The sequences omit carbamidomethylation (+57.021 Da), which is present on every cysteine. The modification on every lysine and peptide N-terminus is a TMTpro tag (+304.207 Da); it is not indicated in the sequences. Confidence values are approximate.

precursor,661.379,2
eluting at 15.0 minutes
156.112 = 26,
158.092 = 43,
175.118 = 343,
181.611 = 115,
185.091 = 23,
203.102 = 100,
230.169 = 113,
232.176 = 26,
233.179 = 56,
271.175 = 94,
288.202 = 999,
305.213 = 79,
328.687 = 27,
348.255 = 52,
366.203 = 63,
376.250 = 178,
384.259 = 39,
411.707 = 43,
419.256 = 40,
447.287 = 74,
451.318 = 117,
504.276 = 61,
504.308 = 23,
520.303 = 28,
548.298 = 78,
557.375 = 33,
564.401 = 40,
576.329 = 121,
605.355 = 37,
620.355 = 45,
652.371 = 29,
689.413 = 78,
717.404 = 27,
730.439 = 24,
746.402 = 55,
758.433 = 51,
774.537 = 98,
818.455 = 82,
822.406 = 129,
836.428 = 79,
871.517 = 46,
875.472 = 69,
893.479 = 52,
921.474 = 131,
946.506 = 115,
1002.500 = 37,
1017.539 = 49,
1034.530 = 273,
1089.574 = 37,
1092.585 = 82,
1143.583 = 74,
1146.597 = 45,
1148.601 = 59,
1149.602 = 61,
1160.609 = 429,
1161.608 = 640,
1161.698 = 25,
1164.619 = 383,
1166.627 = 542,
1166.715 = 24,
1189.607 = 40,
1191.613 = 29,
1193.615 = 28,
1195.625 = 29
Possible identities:
* AAGTCGVLLR - near certain
Theoretical neutral mass: 1320.7508 Da; Share of listed intensity explained: 37%; Protein's organism: Homo sapiens; Precursor neutral mass: 1320.743 Da
Identified fragments:
175.118 y1
288.202 y2
557.375 y5
717.404 y6
818.455 y7
875.472 y8
946.506 y9
376.250 b1
447.287 b2
504.308 b3
605.355 b4
822.406 b6
921.474 b7
158.092 y1-NH3
271.175 y2-NH3
384.259 y3-NH3
348.255 a1
893.479 a7
652.371 precursor-H2O 2+
305.213 tag ion

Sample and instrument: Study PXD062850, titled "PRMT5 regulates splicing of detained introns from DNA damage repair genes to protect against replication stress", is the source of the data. The sample derives from Homo sapiens. The study asks why Merkel cell carcinoma cells are sensitive to PRMT5 inhibition. Cells were treated with a PRMT5 inhibitor for 4, 8 or 12 days and profiled by multiplexed TMT proteomics, alongside CRISPR screening and transcriptome analysis of detained intron splicing. Conditions of this sample: material: Merkel cell carcinoma cells. Peptides were generated by digestion with trypsin. Data were collected with HCD fragmentation on Orbitrap Eclipse.